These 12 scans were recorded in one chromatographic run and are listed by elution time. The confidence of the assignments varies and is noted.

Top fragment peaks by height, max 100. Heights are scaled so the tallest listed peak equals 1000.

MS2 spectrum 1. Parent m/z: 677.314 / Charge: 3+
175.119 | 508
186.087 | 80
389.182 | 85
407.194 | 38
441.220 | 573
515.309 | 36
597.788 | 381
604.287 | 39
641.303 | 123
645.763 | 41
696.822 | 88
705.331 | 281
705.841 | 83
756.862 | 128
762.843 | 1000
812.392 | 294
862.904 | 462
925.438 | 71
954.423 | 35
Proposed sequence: TGFTVDQSPTN[Deamidated]NHDRSPR (prob. 0.75) or TGFTVDQSPTNN[Deamidated]HDRSPR (prob. 0.20)
Protein match: Long-chain fatty acid transporter (PP_1689, Q88M85)
Residues: 338-355
Peaks accounted for (top candidate):
175.119: y1
515.309: y4
441.220: y7(2+)
597.788: y10(2+)
641.303: y11(2+)
705.331: y12(2+)
762.843: y13(2+)
812.392: y14(2+)
862.904: y15(2+)
407.194: b4
696.822: y12-NH3(2+)
389.182: b4-H2O

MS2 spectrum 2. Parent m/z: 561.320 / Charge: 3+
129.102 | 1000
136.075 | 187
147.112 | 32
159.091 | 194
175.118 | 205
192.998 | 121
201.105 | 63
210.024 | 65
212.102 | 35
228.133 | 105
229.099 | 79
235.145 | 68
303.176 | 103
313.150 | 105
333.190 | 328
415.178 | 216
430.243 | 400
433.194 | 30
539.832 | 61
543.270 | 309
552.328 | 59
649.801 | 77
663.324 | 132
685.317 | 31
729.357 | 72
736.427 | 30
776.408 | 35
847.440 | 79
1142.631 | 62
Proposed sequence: VKPNTPVVAIDTDGKK (prob. 0.85)
Mods: none
Explained intensity: 32%
Peaks accounted for:
147.112: y1
663.324: y6
776.408: y7
847.440: y8
1142.631: y11
736.427: b7
129.102: y1-H2O

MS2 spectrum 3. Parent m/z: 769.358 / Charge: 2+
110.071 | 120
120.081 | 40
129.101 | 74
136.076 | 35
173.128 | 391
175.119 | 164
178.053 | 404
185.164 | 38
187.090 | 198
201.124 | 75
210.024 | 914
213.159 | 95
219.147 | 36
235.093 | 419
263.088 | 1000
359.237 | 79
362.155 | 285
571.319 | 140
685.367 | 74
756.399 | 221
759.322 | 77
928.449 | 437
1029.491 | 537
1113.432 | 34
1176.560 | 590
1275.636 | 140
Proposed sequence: MMVFTGN[Deamidated]ANPDLAR (prob. 0.98)
Mods: deamidation on N7
Explained intensity: 62%
Protein match: Ribose-phosphate pyrophosphokinase (prs, Q88PX6)
Residues: 4-17
Peaks accounted for:
175.119: y1
359.237: y3
571.319: y5
685.367: y6
756.399: y7
928.449: y9
1029.491: y10
1176.560: y11
1275.636: y12
263.088: b2
362.155: b3
235.093: a2
120.081: F immonium

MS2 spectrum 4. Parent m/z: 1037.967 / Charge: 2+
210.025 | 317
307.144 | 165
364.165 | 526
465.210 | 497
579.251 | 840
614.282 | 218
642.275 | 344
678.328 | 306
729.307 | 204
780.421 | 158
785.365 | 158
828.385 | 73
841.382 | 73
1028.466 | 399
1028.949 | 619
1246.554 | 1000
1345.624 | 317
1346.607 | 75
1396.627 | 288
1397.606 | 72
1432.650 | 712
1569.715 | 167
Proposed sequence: WGNFHSVGSNFYVNTGC[Carbamidomethyl]K with an M+1 precursor (prob. 0.99)
Mods: carbamidomethylation on C17
Explained intensity: 92%
Protein match: Transferase (PP_3134, Q88I67)
Residues: 70-87
Peaks accounted for:
307.144: y2
364.165: y3
465.210: y4
579.251: y5
678.328: y6
841.382: y7
1246.554: y11
1345.624: y12
1432.650: y13
1569.715: y14
785.365: y14(2+)
642.275: b5
729.307: b6
828.385: b7
1396.627: b12
614.282: a5
1028.466: precursor-H2O(2+)
1028.949: precursor-NH3(2+)

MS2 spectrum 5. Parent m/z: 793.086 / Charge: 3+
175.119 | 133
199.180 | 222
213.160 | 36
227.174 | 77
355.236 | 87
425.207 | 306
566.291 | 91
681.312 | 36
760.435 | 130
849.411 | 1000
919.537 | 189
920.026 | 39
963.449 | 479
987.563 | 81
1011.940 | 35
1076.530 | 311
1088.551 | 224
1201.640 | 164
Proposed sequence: IIQYSKPEEIVLNPADEYVR with an M+1 precursor (prob. 0.99)
Mods: none
Explained intensity: 87%
Protein match: Choline / betaine / carnitine ABC transporter-ATP binding subunit (cbcV, Q88R40)
Residues: 246-265
Peaks accounted for:
175.119: y1
566.291: y4
681.312: y5
849.411: y7
425.207: y7(2+)
963.449: y8
1076.530: y9
227.174: b2
355.236: b3
1088.551: b9
1201.640: b10
199.180: a2
213.160: int(IV)

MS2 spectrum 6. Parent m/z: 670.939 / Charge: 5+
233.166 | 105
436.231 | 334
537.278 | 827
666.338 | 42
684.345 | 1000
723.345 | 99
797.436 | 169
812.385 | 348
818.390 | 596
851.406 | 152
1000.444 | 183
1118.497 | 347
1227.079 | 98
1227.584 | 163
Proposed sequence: EGVKFHTTDYFKPSRPFNADDVLFTFNR with an M+2 precursor (prob. 0.60)
Peaks accounted for:
436.231: y3
537.278: y4
684.345: y5
797.436: y6
1227.079: b21(2+)
818.390: b21(3+)
851.406: b22(3+)
666.338: y5-H2O
1227.584: b21(2+)+i

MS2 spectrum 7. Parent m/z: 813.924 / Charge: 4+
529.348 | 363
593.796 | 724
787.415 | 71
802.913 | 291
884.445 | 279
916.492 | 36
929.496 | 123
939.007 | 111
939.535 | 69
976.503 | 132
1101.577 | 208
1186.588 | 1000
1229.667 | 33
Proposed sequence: RFGNVNVAATAKPYDYLAIPGQNEWNLTK with an M+2 precursor (prob. 0.90)
Mods: none
Explained intensity: 83%
Protein match: Phosphoserine aminotransferase (serC, Q88M07)
Residues: 113-141
Peaks accounted for:
1186.588: y10
593.796: y10(2+)
787.415: b7
929.496: b9
1101.577: b11
1229.667: b12
802.913: b15(2+)
884.445: b16(2+)
976.503: b18(2+)

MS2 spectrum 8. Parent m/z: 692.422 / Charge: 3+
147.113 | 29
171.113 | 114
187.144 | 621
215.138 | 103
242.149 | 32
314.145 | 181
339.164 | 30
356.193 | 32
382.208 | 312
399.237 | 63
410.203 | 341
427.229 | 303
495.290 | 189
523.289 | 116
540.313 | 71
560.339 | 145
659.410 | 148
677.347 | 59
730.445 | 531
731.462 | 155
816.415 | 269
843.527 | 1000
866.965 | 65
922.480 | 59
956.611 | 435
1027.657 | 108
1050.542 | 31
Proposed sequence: AVAKPAAAKAPAKAAAAKPAATK with an M+1 precursor (prob. 0.50)
Peaks accounted for:
147.113: y1
171.113: b2
242.149: b3
659.410: b15(2+)
730.445: b17(2+)

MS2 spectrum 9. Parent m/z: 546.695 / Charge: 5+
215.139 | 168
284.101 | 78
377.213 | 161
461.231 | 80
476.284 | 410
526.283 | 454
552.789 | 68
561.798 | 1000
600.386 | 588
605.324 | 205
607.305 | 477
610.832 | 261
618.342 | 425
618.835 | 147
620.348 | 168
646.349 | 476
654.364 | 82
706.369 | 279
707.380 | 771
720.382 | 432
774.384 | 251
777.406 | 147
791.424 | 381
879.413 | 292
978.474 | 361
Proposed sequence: SHLVKEIDALGGAMALATDKSGIQFR with an M+1 precursor (prob. 0.90)
Mods: none
Explained intensity: 44%
Protein match: tRNA uridine 5-carboxymethylaminomethyl modification enzyme MnmG (mnmG, Q88RW8)
Residues: 58-83
Peaks accounted for:
620.348: y5
707.380: y6
526.283: y9(2+)
561.798: y10(2+)
618.342: y11(2+)
610.832: b12(2+)
646.349: b13(2+)
552.789: y10-H2O(2+)

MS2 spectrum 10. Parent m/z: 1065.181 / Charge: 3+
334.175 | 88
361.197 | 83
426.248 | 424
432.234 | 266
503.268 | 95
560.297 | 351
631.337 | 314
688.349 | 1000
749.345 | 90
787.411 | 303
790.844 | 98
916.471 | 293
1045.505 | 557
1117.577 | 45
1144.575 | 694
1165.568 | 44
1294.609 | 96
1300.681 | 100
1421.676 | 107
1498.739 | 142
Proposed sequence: GLYPPPPGASPYM[Oxidation]GLEC[Carbamidomethyl]SGVVEEVGAGAAWR with an M+3 precursor (prob. 0.90)
Mods: oxidation on M13 and carbamidomethylation on C17
Explained intensity: 80%
Protein match: Alcohol dehydrogenase, zinc-containing (PP_1720, Q88M54)
Residues: 45-75
Peaks accounted for:
361.197: y2
432.234: y3
503.268: y4
560.297: y5
631.337: y6
688.349: y7
787.411: y8
916.471: y9
1045.505: y10
1144.575: y11
1300.681: y13
334.175: b3

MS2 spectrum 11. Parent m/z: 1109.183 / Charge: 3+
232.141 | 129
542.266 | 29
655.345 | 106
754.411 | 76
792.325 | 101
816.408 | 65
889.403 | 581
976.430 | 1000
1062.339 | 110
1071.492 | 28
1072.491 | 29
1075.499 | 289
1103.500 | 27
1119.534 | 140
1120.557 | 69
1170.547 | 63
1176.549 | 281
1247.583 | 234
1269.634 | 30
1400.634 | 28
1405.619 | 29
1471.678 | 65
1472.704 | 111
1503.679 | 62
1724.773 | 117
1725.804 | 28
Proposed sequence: EAMPLLVASC[Carbamidomethyl]SASSMWVANAATVSPSADTADGR with an M+2 precursor (prob. 0.90)
Mods: carbamidomethylation on C10
Explained intensity: 73%
Protein match: N-succinylarginine dihydrolase (astB, Q88EI5)
Residues: 92-124
Peaks accounted for:
232.141: y2
889.403: y9
976.430: y10
1075.499: y11
1176.549: y12
1247.583: y13
1503.679: y16
542.266: b5
655.345: b6
754.411: b7

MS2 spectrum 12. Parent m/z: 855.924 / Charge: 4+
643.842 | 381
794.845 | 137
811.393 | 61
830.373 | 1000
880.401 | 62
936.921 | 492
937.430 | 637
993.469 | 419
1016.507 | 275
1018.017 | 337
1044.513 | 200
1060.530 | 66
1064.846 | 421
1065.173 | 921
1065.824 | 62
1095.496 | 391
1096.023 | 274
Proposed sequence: LLM[Oxidation]DTLRAEGLGFLNVADSATHHEMADLYAK with an M+2 precursor (prob. 0.90)
Mods: oxidation on M3
Explained intensity: 79%
Protein match: Ribonucleoside-diphosphate reductase (nrdA, Q88NM8)
Residues: 226-256
Peaks accounted for:
811.393: y7
794.845: y14(2+)
830.373: y15(2+)
936.921: y17(2+)
993.469: y18(2+)
1095.496: y20(2+)
1064.846: y29(3+)
643.842: b12(2+)
937.430: y17(2+)+i
1065.173: y29(3+)+i

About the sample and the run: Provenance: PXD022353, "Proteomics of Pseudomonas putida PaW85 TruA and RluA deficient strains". The sample analysed here came from Pseudomonas putida KT2440. Sample conditions: strain: PaW85 (KT2440 isogenic); material: whole cells; genotype: rluA deletion; medium: M9 glucose + casamino acids; time: mid-log phase. Protein cleavage by trypsin. Instrument of acquisition: LTQ Orbitrap XL.